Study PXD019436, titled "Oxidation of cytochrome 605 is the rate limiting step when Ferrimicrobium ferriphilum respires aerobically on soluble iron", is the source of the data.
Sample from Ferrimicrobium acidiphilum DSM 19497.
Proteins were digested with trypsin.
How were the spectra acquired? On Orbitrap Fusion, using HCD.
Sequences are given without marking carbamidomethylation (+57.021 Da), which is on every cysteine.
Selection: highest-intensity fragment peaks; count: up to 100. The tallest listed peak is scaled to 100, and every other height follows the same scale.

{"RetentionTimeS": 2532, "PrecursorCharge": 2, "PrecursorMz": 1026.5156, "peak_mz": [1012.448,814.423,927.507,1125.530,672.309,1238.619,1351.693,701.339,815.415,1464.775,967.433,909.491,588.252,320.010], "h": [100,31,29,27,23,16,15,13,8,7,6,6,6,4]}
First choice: TDELEILLLPQDPNDGRN 0.90
Mods: none | Chemical formula: C87H142N24O33 | Monoisotopic mass: 2051.0171 Da | Precursor error: -0.2 ppm | Share of listed intensity explained: 93% | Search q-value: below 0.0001 | Observed mass: 2051.017 Da | Stretches of unproven order: T1-E5, P10-D12, P13-N18
Peak identities: y6 = 672.309, y9 +PQD = 1012.448, y10 +L = 1125.530, y11 +L = 1238.619, y12 +L = 1351.693, y13 +I = 1464.775, b5 = 588.252, b6 +I = 701.339, b7 +L = 814.423, b8 +L = 927.507, b8-H2O = 909.491